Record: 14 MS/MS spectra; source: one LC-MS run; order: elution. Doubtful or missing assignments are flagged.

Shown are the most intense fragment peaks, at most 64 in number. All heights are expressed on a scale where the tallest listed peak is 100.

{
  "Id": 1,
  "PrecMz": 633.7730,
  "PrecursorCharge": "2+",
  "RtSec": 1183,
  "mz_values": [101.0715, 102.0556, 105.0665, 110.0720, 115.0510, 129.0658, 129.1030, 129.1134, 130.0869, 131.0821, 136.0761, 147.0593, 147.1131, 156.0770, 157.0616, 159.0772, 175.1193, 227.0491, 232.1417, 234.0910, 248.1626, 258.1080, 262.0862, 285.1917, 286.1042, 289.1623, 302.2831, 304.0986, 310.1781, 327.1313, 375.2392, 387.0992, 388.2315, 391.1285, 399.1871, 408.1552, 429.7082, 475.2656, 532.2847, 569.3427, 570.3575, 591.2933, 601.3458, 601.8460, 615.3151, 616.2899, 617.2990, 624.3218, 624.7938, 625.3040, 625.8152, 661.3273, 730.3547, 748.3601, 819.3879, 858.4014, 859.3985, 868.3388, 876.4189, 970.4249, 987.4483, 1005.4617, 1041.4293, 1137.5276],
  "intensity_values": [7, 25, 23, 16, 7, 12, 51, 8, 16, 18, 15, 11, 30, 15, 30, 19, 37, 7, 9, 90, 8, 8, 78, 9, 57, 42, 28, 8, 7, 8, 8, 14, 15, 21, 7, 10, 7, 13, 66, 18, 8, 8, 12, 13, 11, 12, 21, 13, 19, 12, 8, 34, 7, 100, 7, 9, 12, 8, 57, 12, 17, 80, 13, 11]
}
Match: SC(pam)EQSEGSVGGR
Match probability: 70%
Not ruled out: something else, probability 30%
Precursor neutral mass: 1265.531 Da
Assigned peaks:
Q immonium 101.0715
E immonium 102.0556
int. GG 115.0510
R immonium 129.1134
y1 175.1193
y2 232.1417
a2 234.0910
int. EQ 258.1080
b2 262.0862
y3 289.1623
int. C(pam)E 304.0986
y4 388.2315
b3 391.1285
y9-H2O²⁺ 429.7082
y5 475.2656
y6 532.2847
y7 661.3273
y8-H2O 730.3547
y8 748.3601
y9-H2O 858.4014
y9-NH3 859.3985
y9 876.4189
y10-H2O 987.4483
y10 1005.4617

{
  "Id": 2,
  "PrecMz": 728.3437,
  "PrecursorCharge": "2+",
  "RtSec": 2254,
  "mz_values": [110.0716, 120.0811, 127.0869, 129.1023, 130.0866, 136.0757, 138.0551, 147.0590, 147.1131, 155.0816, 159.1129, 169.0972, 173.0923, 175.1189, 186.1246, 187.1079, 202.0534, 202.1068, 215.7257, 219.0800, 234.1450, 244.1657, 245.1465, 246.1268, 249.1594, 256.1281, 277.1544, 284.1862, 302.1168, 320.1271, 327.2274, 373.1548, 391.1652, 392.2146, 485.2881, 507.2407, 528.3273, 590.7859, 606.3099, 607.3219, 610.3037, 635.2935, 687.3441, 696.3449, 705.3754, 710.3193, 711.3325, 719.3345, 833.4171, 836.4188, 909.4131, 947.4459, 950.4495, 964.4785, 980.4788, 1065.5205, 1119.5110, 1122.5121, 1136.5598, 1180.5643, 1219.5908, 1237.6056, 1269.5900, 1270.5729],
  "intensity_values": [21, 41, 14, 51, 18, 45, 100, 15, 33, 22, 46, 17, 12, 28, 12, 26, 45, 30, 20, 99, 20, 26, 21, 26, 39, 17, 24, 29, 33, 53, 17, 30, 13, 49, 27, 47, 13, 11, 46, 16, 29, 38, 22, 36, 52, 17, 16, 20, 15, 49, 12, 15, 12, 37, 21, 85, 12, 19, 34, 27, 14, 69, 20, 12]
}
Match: AM(ox)TATQMVVDGTSK
Match probability: 99%
Not ruled out: none
Theoretical neutral mass: 1454.6745 Da
Precursor neutral mass: 1454.673 Da
Stretches of unproven order: A1-M2, G11-T12
Assigned peaks:
y1-H2O 129.1023
y1-NH3 130.0866
y1 147.1131
b2-CH4SO 155.0816
int. TA 173.0923
b2 219.0800
y2 234.1450
b3-CH4SO 256.1281
b3-H2O 302.1168
b3 320.1271
b4-H2O 373.1548
b4 391.1652
y4 392.2146
y5 507.2407
y6 606.3099
y12-H2O²⁺ 610.3037
p-CH4SO²⁺ 696.3449
y7 705.3754
p-H2O²⁺ 719.3345
y8 836.4188
y9-NH3 947.4459
y9 964.4785
y10 1065.5205
y11 1136.5598
y12-H2O 1219.5908
y12 1237.6056

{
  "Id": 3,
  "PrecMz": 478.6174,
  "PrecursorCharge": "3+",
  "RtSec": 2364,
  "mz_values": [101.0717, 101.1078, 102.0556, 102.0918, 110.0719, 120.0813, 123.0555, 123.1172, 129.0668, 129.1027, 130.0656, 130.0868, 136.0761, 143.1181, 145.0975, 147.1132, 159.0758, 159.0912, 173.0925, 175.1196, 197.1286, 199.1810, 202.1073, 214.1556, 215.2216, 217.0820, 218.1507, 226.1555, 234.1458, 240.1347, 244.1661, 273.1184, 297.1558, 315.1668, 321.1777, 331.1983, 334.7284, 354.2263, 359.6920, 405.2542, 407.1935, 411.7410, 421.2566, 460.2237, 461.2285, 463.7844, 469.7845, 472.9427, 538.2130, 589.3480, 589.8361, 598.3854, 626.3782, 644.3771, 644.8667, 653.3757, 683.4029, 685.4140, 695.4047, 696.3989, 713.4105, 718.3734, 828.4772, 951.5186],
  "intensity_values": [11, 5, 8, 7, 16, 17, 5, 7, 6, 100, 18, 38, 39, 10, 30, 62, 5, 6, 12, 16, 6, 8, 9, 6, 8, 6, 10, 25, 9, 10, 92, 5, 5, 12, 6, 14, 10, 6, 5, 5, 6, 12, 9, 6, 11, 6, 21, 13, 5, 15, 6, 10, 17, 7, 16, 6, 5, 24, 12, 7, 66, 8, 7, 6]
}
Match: KQLIEDK(me)TFGLK
Match probability: 70%
Not ruled out: KQLIED(me)KTFGLK, probability 10%; something else, probability 20%
Precursor neutral mass: 1432.830 Da
Assigned peaks under the best match:
Q immonium 101.0717
a1 101.1078
E immonium 102.0556
F immonium 120.0813
y1-H2O 129.1027
y1-NH3 130.0868
y1 147.1132
b2-NH3 240.1347
y6²⁺ 354.2263
y7²⁺ 411.7410
p-NH3³⁺ 472.9427
y10²⁺ 589.3480
b11²⁺ 644.3771
y11-NH3²⁺ 644.8667
y11²⁺ 653.3757
y8 951.5186

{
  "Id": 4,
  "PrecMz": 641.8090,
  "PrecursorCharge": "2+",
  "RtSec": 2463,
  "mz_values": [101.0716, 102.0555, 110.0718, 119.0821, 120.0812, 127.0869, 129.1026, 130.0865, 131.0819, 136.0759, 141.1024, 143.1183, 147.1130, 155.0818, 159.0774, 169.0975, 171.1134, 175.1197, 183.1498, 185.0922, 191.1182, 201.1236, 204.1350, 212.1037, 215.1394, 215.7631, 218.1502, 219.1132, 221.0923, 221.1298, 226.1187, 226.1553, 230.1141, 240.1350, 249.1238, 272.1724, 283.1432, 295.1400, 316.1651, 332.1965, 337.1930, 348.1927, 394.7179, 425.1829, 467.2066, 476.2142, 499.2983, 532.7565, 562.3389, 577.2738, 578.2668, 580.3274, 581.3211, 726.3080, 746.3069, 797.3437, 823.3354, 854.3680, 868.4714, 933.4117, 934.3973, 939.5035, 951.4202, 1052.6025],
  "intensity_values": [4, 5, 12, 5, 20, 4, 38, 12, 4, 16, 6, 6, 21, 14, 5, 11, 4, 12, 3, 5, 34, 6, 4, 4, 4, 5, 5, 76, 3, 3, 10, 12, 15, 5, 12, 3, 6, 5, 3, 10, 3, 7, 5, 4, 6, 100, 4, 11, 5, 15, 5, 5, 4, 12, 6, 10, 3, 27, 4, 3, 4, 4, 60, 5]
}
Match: AFLPGAGSM(diox)TNGK
Match probability: 85%
Not ruled out: something else, probability 15%
Theoretical neutral mass: 1281.6023 Da
Precursor neutral mass: 1281.603 Da
Stretches of unproven order: A1-F2, G7-N11
Assigned peaks:
F immonium 120.0812
int. PG-CO 127.0869
y1-H2O 129.1026
y1-NH3 130.0865
y1 147.1130
int. PG 155.0818
a2 191.1182
y2 204.1350
b2 219.1132
int. PGA 226.1187
b3 332.1965
y10-H2O²⁺ 467.2066
y10²⁺ 476.2142
y11²⁺ 532.7565
y7 726.3080
y8 797.3437
y9 854.3680
y10-H2O 933.4117
y10-NH3 934.3973
y10 951.4202

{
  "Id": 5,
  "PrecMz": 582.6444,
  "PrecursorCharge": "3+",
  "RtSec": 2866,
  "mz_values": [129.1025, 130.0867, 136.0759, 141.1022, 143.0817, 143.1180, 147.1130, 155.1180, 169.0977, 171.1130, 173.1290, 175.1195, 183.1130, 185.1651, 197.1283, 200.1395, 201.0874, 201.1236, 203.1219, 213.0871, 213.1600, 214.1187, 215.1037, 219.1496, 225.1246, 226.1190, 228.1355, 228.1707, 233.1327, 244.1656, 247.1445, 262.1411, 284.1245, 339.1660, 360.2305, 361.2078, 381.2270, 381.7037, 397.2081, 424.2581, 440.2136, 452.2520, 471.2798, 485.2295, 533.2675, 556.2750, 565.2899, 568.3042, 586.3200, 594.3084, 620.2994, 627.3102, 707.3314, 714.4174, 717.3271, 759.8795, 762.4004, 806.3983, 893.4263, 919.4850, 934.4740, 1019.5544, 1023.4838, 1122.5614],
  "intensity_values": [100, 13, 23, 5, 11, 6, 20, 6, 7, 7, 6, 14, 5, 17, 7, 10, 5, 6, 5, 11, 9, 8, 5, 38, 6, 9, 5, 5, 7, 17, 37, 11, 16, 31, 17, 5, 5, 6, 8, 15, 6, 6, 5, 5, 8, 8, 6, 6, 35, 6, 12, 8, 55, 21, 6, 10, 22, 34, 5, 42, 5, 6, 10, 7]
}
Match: AAAEAAAAIAATPATATSSK isolated at M+1
Match probability: 90%
Not ruled out: none
Theoretical neutral mass: 1743.9003 Da
Precursor neutral mass: 1744.911 Da (M+1 peak)
Stretches of unproven order: E4-A7, I9-T12, P13-A14, T15-S19
Assigned peaks:
y1-H2O 129.1025
y1-NH3 130.0867
b2 143.0817
y1 147.1130
b3 214.1187
y8²⁺ 381.7037
b7 556.2750
y13-H2O²⁺ 586.3200
y6 594.3084
b8 627.3102
y8 762.4004

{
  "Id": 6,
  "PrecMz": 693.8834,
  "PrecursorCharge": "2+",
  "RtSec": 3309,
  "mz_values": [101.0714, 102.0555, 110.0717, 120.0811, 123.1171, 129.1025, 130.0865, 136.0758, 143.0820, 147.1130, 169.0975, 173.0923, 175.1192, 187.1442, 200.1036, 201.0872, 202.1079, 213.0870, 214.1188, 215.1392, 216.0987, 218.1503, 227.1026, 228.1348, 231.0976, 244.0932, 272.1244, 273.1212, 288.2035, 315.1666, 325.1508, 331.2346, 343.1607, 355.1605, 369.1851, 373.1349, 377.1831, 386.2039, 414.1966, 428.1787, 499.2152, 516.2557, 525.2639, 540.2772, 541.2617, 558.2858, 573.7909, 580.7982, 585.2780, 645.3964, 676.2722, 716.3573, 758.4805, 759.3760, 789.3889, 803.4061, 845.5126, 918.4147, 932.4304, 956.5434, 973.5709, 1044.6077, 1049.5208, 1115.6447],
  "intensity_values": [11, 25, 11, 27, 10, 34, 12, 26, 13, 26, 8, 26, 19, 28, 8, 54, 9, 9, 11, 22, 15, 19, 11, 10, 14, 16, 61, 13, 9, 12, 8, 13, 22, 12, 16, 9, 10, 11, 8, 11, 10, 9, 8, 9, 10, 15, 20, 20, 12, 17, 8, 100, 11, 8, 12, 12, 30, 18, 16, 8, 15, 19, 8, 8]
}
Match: EAAAAATAEAVAAK(me)K
Match probability: 25%
Not ruled out: EAAAAATAE(me)AVAAKK, probability 10%; something else, probability 65%
Precursor neutral mass: 1385.752 Da
Assigned peaks under the best match:
a1 102.0555
y1-H2O 129.1025
y1-NH3 130.0865
y1 147.1130
a2 173.0923
b2 201.0872
int. AAA 214.1188
b3 272.1244
a4 315.1666
b4-H2O 325.1508
b4 343.1607
a5 386.2039
b5 414.1966
y10-NH3 956.5434
y10 973.5709
y11 1044.6077
y12 1115.6447

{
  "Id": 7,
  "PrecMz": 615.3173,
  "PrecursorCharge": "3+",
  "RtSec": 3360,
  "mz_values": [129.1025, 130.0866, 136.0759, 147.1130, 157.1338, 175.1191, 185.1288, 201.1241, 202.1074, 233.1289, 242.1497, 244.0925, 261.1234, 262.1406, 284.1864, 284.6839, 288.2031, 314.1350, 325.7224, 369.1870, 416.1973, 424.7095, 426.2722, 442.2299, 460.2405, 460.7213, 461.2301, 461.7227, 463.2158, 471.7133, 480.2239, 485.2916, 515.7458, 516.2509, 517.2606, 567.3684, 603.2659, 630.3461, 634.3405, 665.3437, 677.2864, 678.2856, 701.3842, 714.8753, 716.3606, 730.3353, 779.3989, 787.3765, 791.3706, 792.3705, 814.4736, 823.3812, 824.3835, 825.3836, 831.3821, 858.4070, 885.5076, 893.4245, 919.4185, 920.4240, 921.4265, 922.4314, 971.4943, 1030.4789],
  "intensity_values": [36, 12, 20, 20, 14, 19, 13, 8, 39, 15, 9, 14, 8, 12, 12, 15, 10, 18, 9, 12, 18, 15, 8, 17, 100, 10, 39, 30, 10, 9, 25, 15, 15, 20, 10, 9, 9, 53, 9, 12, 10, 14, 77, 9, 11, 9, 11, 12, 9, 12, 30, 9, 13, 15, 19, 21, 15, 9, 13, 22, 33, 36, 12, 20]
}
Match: TN(deam)SKGNIDQALAGLPTDK
Match probability: 70%
Not ruled out: TNSKGN(deam)IDQALAGLPTDK, probability 30%
Precursor neutral mass: 1842.930 Da
Assigned peaks under the best match:
y1-H2O 129.1025
y1-NH3 130.0866
y1 147.1130
int. LAG 242.1497
y2 262.1406
int. PTD 314.1350
b8²⁺ 416.1973
y4-H2O 442.2299
y4 460.2405
b9-NH3²⁺ 471.7133
b9²⁺ 480.2239
b10²⁺ 515.7458
b6 603.2659
y6 630.3461
y7 701.3842
b7 716.3606
y8 814.4736
b8 831.3821
y9 885.5076
b10 1030.4789

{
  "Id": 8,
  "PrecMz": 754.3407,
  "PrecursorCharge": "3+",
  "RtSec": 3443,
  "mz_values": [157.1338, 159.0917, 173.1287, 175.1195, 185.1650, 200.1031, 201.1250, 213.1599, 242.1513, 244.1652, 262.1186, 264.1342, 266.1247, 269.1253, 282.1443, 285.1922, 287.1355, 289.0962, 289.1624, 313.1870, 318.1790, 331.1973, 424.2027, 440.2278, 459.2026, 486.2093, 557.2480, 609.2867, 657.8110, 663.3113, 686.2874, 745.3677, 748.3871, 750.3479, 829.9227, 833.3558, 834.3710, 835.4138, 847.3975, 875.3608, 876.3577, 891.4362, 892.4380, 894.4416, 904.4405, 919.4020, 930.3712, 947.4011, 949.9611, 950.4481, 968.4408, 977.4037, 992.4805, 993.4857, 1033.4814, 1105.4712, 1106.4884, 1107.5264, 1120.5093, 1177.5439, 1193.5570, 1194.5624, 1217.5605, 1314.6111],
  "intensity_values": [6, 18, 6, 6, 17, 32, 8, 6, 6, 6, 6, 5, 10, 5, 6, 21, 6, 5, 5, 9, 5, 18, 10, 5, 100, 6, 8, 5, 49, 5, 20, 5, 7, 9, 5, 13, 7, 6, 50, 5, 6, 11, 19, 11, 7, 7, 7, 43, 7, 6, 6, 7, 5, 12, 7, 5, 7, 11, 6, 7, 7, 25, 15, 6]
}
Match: HQGYAEFNPPSWPSSC(pam)APSK
Match probability: 70%
Not ruled out: something else, probability 30%
Precursor neutral mass: 2260.000 Da
Assigned peaks:
W immonium 159.0917
int. FN 262.1186
int. PPS-H2O 264.1342
b2 266.1247
int. PPS 282.1443
y3-H2O 313.1870
y3 331.1973
y8²⁺ 424.2027
b4 486.2093
b5 557.2480
y11²⁺ 609.2867
y12²⁺ 657.8110
y6 663.3113
b6 686.2874
y7 750.3479
b7 833.3558
b15-H2O²⁺ 834.3710
y8 847.3975
a8 919.4020
b8-NH3 930.3712
b8 947.4011
y9 1033.4814
y10 1120.5093
y11 1217.5605
y12 1314.6111

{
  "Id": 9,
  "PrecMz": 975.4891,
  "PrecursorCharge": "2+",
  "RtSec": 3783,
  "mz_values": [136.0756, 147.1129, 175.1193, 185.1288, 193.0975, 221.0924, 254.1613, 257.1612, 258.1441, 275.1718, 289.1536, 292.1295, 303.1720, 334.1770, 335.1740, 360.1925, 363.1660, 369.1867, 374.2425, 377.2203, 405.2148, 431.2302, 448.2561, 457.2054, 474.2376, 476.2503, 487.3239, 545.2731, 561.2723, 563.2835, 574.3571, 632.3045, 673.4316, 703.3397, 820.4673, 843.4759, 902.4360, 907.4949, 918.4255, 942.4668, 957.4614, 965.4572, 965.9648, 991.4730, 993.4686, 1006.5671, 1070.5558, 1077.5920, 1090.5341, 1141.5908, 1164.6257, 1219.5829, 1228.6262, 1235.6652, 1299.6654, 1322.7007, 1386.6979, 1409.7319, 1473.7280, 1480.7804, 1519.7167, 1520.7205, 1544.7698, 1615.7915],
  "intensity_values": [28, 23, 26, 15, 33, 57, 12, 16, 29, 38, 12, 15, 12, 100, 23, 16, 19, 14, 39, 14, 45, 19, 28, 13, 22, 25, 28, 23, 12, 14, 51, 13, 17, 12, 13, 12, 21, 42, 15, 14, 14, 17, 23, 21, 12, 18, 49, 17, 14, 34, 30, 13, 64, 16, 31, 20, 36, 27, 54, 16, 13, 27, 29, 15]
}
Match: GYLAASSASAYSM(ox)VSLVQK isolated at M+1
Match probability: 99%
Not ruled out: none
Theoretical neutral mass: 1947.9612 Da
Precursor neutral mass: 1948.964 Da (M+1 peak)
Stretches of unproven order: G1-Y2
Assigned peaks:
Y immonium 136.0756
y1 147.1129
int. LA 185.1288
a2 193.0975
b2 221.0924
y2-H2O 257.1612
y2-NH3 258.1441
y2 275.1718
b3 334.1770
y3 374.2425
a4 377.2203
b4 405.2148
a5 448.2561
b5 476.2503
y4 487.3239
b6-H2O 545.2731
b6 563.2835
y5 574.3571
b7-H2O 632.3045
y6 673.4316
b8-H2O 703.3397
y7 820.4673
y8 907.4949
y9 1070.5558
y10-CH4SO 1077.5920
y10 1141.5908
y11-CH4SO 1164.6257
y11 1228.6262
y12-CH4SO 1235.6652
y12 1299.6654
y13-CH4SO 1322.7007
y13 1386.6979
y14-CH4SO 1409.7319
y14 1473.7280
y15 1544.7698
y16 1615.7915

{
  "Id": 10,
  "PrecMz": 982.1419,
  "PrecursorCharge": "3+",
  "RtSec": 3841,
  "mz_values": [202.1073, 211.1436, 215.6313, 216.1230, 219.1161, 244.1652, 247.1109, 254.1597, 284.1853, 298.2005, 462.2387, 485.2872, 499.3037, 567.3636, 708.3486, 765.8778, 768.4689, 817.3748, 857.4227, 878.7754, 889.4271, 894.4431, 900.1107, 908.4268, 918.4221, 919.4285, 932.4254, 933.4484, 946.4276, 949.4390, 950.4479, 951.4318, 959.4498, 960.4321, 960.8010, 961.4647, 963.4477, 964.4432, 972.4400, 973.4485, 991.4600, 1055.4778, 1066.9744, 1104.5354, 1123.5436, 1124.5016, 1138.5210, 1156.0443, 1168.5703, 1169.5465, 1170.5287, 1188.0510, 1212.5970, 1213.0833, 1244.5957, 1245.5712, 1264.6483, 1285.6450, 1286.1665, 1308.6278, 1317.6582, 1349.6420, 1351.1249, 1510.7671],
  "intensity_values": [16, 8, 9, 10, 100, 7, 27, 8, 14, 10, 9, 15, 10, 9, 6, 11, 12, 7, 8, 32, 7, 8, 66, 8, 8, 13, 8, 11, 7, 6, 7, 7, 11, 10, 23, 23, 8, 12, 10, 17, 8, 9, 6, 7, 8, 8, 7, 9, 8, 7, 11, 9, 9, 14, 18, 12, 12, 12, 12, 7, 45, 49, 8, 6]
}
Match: M(ox)VPILELGRPGSEDHEIM(diox)AESMDIVK
Match probability: 15%
Not ruled out: M(ox)VPILELGRPGSEDHEIMAESM(diox)DIVK, probability 15%; something else, probability 70%
Precursor neutral mass: 2943.404 Da
Assigned peaks under the best match:
a2 219.1161
b2 247.1109
y24³⁺ 900.1107
y17-H2O²⁺ 951.4318
y17²⁺ 960.4321
y9 1055.4778
y19²⁺ 1066.9744
y20²⁺ 1123.5436
y10 1168.5703
b21²⁺ 1170.5287
y21²⁺ 1188.0510
y22²⁺ 1244.5957
y24²⁺ 1349.6420
b14 1510.7671

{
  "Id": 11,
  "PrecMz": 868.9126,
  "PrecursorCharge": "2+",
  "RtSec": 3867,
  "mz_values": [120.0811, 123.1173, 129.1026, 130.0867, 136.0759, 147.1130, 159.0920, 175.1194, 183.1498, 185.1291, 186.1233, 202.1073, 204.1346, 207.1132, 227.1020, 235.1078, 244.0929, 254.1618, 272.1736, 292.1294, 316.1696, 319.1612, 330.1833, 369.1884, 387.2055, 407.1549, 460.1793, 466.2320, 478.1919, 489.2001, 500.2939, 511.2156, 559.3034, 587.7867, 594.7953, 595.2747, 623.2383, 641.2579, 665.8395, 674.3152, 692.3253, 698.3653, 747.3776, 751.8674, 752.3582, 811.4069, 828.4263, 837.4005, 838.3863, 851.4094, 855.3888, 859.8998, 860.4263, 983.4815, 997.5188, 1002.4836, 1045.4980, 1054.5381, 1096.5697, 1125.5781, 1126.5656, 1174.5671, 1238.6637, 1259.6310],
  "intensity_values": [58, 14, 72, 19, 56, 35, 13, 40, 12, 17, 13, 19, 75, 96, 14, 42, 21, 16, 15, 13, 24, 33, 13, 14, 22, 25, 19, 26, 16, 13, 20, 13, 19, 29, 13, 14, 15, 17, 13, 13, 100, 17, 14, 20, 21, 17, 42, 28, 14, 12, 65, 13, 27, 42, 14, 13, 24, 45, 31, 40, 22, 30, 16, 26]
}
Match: SFGDAYLKYPEFN(deam)GK
Match probability: 99%
Not ruled out: none
Theoretical neutral mass: 1735.8094 Da
Precursor neutral mass: 1735.811 Da
Stretches of unproven order: S1-F2
Assigned peaks:
F immonium 120.0811
y1-H2O 129.1026
y1-NH3 130.0867
Y immonium 136.0759
y1 147.1130
y2-H2O 186.1233
y2 204.1346
a2 207.1132
int. PE 227.1020
b2 235.1078
int. GDA 244.0929
b3 292.1294
y3 319.1612
b4 407.1549
b5-H2O 460.1793
y4 466.2320
b5 478.1919
int. PEFN(deam) 489.2001
y5 595.2747
b6 641.2579
y11²⁺ 665.8395
y6-H2O 674.3152
y6 692.3253
y13²⁺ 751.8674
y7 855.3888
p-H2O²⁺ 859.8998
y8 983.4815
b9 1045.4980
y9 1096.5697
y10 1259.6310

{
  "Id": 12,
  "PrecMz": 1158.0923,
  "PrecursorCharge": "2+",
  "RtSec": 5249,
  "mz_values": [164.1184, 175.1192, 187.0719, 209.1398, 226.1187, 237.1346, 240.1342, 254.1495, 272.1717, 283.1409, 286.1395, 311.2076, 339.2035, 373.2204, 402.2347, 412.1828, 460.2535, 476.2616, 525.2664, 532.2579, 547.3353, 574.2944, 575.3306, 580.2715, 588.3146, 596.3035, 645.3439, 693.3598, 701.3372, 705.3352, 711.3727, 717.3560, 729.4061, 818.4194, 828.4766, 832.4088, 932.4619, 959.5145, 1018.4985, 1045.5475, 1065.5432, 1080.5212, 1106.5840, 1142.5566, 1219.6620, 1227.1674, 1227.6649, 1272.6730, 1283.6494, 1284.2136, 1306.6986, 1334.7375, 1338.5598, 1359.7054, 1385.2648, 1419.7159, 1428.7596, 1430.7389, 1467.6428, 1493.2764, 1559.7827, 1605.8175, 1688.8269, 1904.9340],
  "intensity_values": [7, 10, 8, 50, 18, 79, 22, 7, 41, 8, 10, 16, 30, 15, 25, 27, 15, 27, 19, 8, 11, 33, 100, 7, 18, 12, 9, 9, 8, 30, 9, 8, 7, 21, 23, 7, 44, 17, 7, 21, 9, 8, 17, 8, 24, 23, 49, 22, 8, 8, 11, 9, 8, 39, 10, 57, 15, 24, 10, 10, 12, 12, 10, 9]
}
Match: IAPQGEISVPLEYTVEWPTGK isolated at M+1
Match probability: 80%
Not ruled out: IAPQ(deam)GEISVPLEYTVEWPTGK, probability 10%
Precursor neutral mass: 2314.170 Da (M+1 peak)
Assigned peaks under the best match:
y4 402.2347
y5 588.3146
b6 596.3035
y6 717.3560
y19²⁺ 1065.5432
y12 1419.7159
y14 1605.8175

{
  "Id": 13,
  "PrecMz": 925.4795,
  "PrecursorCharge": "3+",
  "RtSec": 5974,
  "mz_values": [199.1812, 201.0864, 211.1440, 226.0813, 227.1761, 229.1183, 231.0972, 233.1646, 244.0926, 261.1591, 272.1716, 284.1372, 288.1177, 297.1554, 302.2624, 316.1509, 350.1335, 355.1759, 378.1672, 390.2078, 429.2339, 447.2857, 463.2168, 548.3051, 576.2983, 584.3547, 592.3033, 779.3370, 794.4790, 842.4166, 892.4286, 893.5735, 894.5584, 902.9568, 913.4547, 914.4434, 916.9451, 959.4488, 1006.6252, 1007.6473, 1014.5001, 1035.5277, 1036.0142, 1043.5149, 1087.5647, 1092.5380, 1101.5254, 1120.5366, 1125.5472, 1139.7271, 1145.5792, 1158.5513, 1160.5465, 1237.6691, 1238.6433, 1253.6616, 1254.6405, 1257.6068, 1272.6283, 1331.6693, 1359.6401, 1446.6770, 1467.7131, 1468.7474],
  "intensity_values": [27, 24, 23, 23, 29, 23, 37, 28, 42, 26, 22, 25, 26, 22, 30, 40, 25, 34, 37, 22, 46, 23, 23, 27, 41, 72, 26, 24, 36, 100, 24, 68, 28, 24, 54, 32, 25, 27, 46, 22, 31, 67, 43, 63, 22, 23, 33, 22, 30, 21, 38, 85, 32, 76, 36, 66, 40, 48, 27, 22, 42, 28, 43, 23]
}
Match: FSDLLIPWATFTEPEVAH(ox)VGLYPR
Match probability: 20%
Not ruled out: FSDLLIPW(ox)ATFTEPEVAHVGLYPR, probability 10%; something else, probability 70%
Precursor neutral mass: 2773.417 Da
Assigned peaks under the best match:
y2 272.1716
b3 350.1335
y7²⁺ 429.2339
b4 463.2168
a5 548.3051
b5 576.2983
b18²⁺ 1036.0142
y18²⁺ 1043.5149
y11 1253.6616

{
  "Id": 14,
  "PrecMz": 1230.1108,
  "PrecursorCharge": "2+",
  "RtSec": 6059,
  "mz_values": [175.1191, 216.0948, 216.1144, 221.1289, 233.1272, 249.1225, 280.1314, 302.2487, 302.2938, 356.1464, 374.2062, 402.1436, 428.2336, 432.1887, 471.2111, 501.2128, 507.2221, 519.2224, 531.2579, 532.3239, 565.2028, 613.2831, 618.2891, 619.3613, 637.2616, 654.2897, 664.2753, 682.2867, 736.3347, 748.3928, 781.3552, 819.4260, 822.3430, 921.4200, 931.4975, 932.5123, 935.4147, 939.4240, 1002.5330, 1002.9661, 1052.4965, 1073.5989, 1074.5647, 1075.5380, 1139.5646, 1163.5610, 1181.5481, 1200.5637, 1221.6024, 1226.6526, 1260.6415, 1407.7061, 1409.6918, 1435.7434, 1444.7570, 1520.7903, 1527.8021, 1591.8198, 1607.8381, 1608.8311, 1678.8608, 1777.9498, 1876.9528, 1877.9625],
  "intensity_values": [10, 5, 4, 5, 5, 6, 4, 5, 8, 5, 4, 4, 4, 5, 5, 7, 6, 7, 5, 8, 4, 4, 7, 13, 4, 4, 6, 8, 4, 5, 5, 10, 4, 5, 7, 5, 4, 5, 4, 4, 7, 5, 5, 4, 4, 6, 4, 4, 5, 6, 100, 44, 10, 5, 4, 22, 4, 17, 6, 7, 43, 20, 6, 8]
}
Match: YSSGGMVVSALFPGC(pam)IAESPLFR
Match probability: 70%
Not ruled out: something else, probability 30%
Precursor neutral mass: 2458.207 Da
Assigned peaks:
y1 175.1191
y4 532.3239
b6-H2O 565.2028
y5 619.3613
a7 654.2897
b7-H2O 664.2753
b7 682.2867
y6 748.3928
b8 781.3552
b10-H2O 921.4200
y8 932.5123
b10 939.4240
b11 1052.4965
y22-H2O²⁺ 1139.5646
p-NH3²⁺ 1221.6024
y11 1260.6415
y12 1407.7061
y13 1520.7903
y14 1591.8198
y15 1678.8608

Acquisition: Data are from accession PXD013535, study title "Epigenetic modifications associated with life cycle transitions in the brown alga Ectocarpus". Derived from Ectocarpus siliculosus. Sample conditions: strain: Ec32; material: histones from isolated nuclei; extract: acid-extracted histones, SDS-PAGE gel band, protease digest. Digestion: trypsin. Instrument and fragmentation method: Q Exactive HF-X, HCD.